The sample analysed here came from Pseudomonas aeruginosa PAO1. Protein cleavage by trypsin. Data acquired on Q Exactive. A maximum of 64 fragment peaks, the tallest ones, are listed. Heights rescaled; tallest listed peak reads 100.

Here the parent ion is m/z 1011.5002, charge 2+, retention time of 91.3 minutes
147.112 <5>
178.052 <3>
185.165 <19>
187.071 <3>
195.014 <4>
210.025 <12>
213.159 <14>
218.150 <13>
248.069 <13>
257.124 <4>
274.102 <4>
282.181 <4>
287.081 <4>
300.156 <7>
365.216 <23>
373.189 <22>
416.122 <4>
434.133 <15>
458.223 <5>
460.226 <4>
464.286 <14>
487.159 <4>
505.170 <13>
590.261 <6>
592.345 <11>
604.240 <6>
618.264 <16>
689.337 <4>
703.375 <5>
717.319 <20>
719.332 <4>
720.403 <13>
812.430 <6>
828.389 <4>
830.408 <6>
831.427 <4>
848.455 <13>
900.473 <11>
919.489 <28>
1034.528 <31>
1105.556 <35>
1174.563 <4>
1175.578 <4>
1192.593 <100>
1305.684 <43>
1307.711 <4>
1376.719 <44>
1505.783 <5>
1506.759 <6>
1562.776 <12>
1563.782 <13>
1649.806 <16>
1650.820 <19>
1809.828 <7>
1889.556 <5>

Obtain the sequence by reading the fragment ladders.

Since the precursor at m/z 1011.5002 has charge 2+, its neutral mass is 2020.986 Da.

From the C-terminus, the y series, with water plus one proton (19.018) as its origin:
y1 147.112: +128.094 = K
y2 218.150: +71.038 = A
y3 365.216: +147.066 = F
y4 464.286: +99.070 = V
y5 592.345: +128.059 = Q
y6 720.403: +128.058 = Q
y7 848.455: +128.052 = Q
y8 919.489: +71.034 = A
y9 1034.528: +115.039 = D
y10 1105.556: +71.028 = A
y11 1192.593: +87.037 = S
y12 1305.684: +113.091 = L/I
y13 1376.719: +71.035 = A
y15 1562.776: +186.057 = a gap that could be A + D, or E + G
y16 1649.806: +87.030 = S
y17 1809.828: +160.022 = C(+57.02)
From the last y ion to the intact peptide (MH+): 212.17 = a gap that could be L/I + V

Here is the b series, read from the N-terminus and starting from a proton (1.007):
b2 213.159: +212.152 = a gap that could be L/I + V
b3 373.189: +160.030 = C(+57.02)
b4 460.226: +87.037 = S
b? 717.319: +257.093 = a gap that could be C(+57.02) + P, or E + Q
b? 830.408: +113.089 = L/I

Together the steps give <gap 212.152>C[+57.0215]S<gap 186.057>ALSADAQQQVFAK, with each open stretch written as its mass. L stands for leucine or isoleucine, which have the same mass.

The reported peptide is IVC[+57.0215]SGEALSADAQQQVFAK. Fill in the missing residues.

IV weighs 212.152, for the gap of 212.152.
GE weighs 186.064, for the gap of 186.057.
Whole peptide: calculated 2020.989 Da, measured 2020.986.

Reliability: 99%
Fragment assignments: 1192.593 (y11), 1376.719 (y13), 1305.684 (y12), 1105.556 (y10), 1034.528 (y9), 919.489 (y8), 365.216 (y3), 373.189 (b3), 717.319 (b7), 185.165 (a2), 1650.820 (y16+i), 1649.806 (y16), 434.133 (int. C[+57.0215]SGE), 464.286 (y4), 213.159 (b2), 720.403 (y6), 218.150 (y2), 248.069 (int. C[+57.0215]S), 848.455 (y7), 1563.782 (y15+i), 1562.776 (y15), 592.345 (y5), 1809.828 (y17), 830.408 (b8), 703.375 (y6-NH3), 147.112 (y1), 1505.783 (y14), 257.124 (int. QQ), 274.102 (int. SGE), 1175.578 (y11-NH3), 831.427 (y7-NH3), 460.226 (b4), 187.071 (int. GE)